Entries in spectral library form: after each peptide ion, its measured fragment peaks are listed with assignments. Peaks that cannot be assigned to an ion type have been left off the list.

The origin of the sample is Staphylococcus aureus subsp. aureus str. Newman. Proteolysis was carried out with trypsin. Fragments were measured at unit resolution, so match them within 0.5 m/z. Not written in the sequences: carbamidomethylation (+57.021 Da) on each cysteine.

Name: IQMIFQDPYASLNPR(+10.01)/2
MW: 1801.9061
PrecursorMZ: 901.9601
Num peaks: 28
282.23 5 y2
373.15 16 b3
396.26 13 y3
458.39 4 a4
486.23 11 b4
509.42 5 y4
596.38 30 y5
605.42 5 a5
615.42 4 b5-H2O
633.20 15 b5
659.40 4 y11²⁺
667.42 17 y6
744.47 9 b6-NH3
761.39 15 b6
781.43 21 y13²⁺
876.46 45 b7
927.55 100 y8
1042.60 58 y9
1136.59 10 b9
1170.53 55 y10
1207.63 18 b10
1317.69 75 y11
1318.80 5 y11 isotope
1389.70 6 b12-H2O
1407.83 9 b12
1430.88 19 y12
1521.79 24 b13
1561.82 26 y13
Estimated confidence: 99%

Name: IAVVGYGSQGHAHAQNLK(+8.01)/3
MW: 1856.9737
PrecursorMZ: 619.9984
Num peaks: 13
284.24 6 b3
355.23 2 a4
383.30 3 b4
558.76 27 y16³⁺
582.45 6 y17³⁺
599.86 3 y11²⁺
603.21 5 b6
628.57 6 y12²⁺
710.10 24 y13²⁺
738.62 100 y14²⁺
788.18 69 y15²⁺
837.82 49 y16²⁺
872.90 7 y17²⁺
Estimated confidence: 99%

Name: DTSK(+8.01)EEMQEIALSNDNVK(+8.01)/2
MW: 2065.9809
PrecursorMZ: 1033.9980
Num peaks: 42
368.27 5 y3
551.29 6 b5-H2O
569.36 6 b5
597.35 6 y5
684.37 68 y6
698.38 17 b6
780.39 10 y7-NH3
797.44 60 y7
811.61 6 b7-H2O
829.42 15 b7
868.55 100 y8
882.47 23 y15²⁺
925.92 28 y16²⁺
957.51 18 b8
976.48 68 y17²⁺
981.63 42 y9
1068.48 8 b9-H2O
1086.60 13 b9
1092.79 7 y10-H2O
1110.56 43 y10
1111.46 10 y10 isotope
1181.67 8 b10-H2O
1199.60 28 b10
1200.61 9 b10 isotope
1221.69 16 y11-NH3
1238.82 33 y11
1270.77 30 b11
1365.79 6 b12-H2O
1366.66 9 b12-NH3
1369.86 27 y12
1370.85 7 y12 isotope
1383.76 50 b12
1384.70 10 b12 isotope
1452.70 6 b13-H2O
1470.75 9 b13
1498.74 27 y13
1499.81 8 y13 isotope
1584.86 7 b14
1627.89 30 y14
1628.77 7 y14 isotope
1699.93 14 b15
1813.83 7 b16
Estimated confidence: 99%